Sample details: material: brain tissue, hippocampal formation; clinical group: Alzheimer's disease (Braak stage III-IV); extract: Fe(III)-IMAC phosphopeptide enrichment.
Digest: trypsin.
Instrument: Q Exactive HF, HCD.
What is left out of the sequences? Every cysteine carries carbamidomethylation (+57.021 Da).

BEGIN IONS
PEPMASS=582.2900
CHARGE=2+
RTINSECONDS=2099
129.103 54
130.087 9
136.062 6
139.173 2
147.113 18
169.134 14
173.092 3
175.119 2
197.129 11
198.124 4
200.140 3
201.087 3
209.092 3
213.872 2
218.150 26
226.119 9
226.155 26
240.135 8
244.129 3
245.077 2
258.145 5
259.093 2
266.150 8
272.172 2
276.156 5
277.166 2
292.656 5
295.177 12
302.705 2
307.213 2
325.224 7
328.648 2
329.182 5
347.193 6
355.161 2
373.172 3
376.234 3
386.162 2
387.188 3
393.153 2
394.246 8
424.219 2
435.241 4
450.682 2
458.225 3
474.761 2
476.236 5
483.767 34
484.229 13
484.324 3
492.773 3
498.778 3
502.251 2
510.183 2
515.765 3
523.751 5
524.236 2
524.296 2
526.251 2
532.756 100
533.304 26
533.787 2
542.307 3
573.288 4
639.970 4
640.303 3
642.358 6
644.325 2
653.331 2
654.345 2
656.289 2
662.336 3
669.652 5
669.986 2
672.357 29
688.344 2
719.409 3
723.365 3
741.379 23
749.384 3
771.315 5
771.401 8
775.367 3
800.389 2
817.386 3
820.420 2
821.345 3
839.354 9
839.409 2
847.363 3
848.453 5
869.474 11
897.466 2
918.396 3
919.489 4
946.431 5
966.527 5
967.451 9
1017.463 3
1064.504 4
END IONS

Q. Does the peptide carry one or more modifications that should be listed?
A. Yes, list phosphorylation on S4.

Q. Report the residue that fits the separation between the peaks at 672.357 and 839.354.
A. Gap 166.997: serine (S) with phosphorylation, residue mass 166.998.

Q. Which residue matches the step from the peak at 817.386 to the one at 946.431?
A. Gap 129.045: glutamate (E), residue mass 129.043.

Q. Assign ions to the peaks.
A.
147.113 y1
218.150 y2
347.193 y3
476.236 y4
672.357 y6
839.354 y7
967.451 y8
484.229 y8 2+
1064.504 y9
532.756 y9 2+
197.129 b2
325.224 b3
688.344 b6
817.386 b7
946.431 b8
1017.463 b9
129.103 y1-H2O
130.087 y1-NH3
200.140 y2-H2O
329.182 y3-H2O
458.225 y4-H2O
654.345 y6-H2O
741.379 y7-H3PO4
821.345 y7-H2O
869.474 y8-H3PO4
435.241 y8-H3PO4 2+
966.527 y9-H3PO4
483.767 y9-H3PO4 2+
523.751 y9-H2O 2+
307.213 b3-H2O
394.246 b4-H3PO4
719.409 b7-H3PO4
848.453 b8-H3PO4
919.489 b9-H3PO4
169.134 a2
533.304 p-H3PO4 2+
573.288 p-H2O 2+
173.092 internal EA-CO
201.087 internal EA
226.155 internal PK
259.093 internal EE
393.153 internal PKS[Phospho]
526.251 internal PVEEA

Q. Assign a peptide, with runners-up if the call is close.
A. VPKS[Phospho]PVEEAK (secure)

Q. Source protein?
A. Neurofilament medium polypeptide (NEFM, P07197), residues 682 to 691.

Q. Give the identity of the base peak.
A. The peak at m/z 532.756 is the ion y9 2+, which here means the last 9 residues (PKSPVEEAK), charge 2+.